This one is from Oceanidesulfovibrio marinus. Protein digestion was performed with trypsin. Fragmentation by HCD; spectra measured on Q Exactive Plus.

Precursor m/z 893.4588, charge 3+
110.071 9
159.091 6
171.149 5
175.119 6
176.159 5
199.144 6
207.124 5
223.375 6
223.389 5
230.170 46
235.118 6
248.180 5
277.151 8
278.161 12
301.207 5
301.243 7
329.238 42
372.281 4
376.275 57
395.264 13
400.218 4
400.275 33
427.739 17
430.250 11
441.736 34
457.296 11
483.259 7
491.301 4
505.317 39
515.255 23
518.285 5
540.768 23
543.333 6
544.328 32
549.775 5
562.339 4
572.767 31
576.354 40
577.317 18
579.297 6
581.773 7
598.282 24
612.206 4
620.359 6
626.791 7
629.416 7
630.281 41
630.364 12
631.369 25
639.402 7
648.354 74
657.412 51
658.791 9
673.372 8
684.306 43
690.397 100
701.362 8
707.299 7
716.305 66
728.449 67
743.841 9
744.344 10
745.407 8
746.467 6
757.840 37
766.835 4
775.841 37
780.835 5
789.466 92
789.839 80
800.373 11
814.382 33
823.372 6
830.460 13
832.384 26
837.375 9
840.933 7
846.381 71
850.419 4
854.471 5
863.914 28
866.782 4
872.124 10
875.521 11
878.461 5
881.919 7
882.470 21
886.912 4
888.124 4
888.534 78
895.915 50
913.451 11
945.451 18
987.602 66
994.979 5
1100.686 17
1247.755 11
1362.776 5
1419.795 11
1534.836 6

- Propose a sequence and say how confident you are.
    [+229.1629]-AEFAPHM[+15.9949]DN[+0.9840]GDFIVVVNAEK[+229.1629]: 0.99

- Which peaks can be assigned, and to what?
  y1 +K[+229.1629] at 376.275; y2 +E at 505.317; y3 +A at 576.354; y4 +N at 690.397; y5 +V at 789.466; y6 +V at 888.534; y7 +V at 987.602; y8 +I at 1100.686; y9 +F at 1247.755; y10 +D at 1362.776; y11 +G at 1419.795; y12 +N[+0.9840] at 1534.836; b1 +[+229.1629]-A at 301.207; b2 +E at 430.250; b3 +F at 577.317; b4 +A at 648.354; b5 +P at 745.407; b6 +H at 882.470; b6^2+ at 441.736; b7^2+ +M[+15.9949] at 515.255; b8^2+ +D at 572.767; b9^2+ +N[+0.9840] at 630.281; b10^2+ +G at 658.791; b11^2+ +D at 716.305; b12^2+ +F at 789.839; b13^2+ +I at 846.381; b14^2+ +V at 895.915; b15^2+ +V at 945.451; b16^2+ +V at 994.979; y4-NH3 at 673.372; b11-H2O^2+ at 707.299; b12-H2O^2+ at 780.835; b13-H2O^2+ at 837.375; b14-H2O^2+ at 886.912; a4 at 620.359; a6 at 854.471; parent-CH4SO^3+ at 872.124; internal VV-CO at 171.149; internal VV at 199.144; internal PH-CO at 207.124; internal PH at 235.118; internal PHM[+15.9949]DN[+0.9840] at 612.206; imm(H) at 110.071; cleaved tag at 230.170

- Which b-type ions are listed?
  b1, b2, b3, b4, b5, b6, b7, b8, b9, b10, b11, b12, b13, b14, b15 and b16.